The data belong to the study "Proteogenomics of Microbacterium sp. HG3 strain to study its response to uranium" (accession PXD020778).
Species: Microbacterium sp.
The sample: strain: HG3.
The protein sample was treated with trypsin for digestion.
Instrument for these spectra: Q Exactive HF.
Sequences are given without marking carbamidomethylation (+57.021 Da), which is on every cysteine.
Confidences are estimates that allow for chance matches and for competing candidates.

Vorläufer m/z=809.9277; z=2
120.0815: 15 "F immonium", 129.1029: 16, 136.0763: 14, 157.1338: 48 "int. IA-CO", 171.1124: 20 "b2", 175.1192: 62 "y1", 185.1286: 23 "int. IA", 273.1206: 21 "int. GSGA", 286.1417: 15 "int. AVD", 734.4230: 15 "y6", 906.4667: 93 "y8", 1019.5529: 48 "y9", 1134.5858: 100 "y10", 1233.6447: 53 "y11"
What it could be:
#1 IGSGAVDIGDEVIAFR (90%)
Modified residues: none
Theoretical neutral mass: 1617.8362 Da
Intensity explained: 95%
Bonds covered: 7 of 15
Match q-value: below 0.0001
Order taken from the database: I1-G2, S3-A5, G9-D10, E11-F15